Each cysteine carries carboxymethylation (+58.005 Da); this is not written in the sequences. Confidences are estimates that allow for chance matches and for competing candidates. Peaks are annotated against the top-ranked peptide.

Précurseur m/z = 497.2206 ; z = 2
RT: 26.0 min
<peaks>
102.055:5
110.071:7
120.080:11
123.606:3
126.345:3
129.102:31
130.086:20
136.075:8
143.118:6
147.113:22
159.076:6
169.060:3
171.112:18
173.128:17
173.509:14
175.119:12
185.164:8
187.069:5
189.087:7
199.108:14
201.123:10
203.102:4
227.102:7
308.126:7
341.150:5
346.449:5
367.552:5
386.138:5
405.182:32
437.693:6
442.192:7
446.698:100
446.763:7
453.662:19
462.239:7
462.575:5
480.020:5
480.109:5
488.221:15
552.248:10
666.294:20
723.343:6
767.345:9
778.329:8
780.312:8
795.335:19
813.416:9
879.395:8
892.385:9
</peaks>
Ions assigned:
- 102.055: Imm-E
- 120.080: Imm-F
- 129.102: y1-H2O
- 130.086: y1-NH3
- 147.113: y1
- 171.112: a2
- 199.108: b2
- 227.102: int PE
- 308.126: y2
- 405.182: y3
- 437.693: y7-H2O²⁺
- 442.192: b4
- 446.698: y7²⁺
- 488.221: prec-H2O²⁺
- 552.248: y4
- 666.294: y5
- 795.335: y6
- 892.385: y7
Top candidate: TPENFPCK [high]
Modified residues: only the fixed ones | Molecular formula: C43H64N10O15S | Precursor mass error: -0.7 ppm

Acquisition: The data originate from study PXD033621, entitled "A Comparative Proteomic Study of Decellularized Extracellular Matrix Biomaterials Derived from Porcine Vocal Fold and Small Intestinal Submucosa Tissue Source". Sample: Sus scrofa. Conditions of this sample: material: vocal fold; treatment: native (not decellularized). The peptides come from proteins digested with trypsin. The instrument in this experiment was Orbitrap Fusion.